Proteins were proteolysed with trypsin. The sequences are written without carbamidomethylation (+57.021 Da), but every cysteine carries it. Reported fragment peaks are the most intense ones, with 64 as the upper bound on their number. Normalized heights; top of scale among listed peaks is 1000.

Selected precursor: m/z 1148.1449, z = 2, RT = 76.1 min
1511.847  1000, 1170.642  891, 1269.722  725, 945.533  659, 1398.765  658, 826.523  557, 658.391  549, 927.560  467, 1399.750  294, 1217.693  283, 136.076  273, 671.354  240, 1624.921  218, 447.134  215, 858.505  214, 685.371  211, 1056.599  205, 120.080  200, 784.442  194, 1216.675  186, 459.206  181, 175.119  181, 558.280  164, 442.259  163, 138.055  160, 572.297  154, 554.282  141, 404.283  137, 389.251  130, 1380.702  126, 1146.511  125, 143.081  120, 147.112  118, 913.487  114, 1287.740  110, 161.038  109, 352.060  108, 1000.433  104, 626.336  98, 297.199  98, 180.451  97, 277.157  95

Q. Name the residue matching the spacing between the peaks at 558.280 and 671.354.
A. Observed difference: 113.074. Matching residue: leucine or isoleucine (L/I). Residue mass: 113.084.

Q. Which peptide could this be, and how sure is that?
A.
  LVSEELLLEVNETPVAGLTIR | 0.99

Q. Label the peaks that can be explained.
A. 175.119 is y1; 389.251 is y3; 459.206 is int SEEL; 558.280 is b5; 671.354 is b6; 784.442 is b7; 826.523 is y8; 927.560 is y9; 1056.599 is y10; 1170.642 is y11; 1269.722 is y12; 1398.765 is y13; 1511.847 is y14; 1624.921 is y15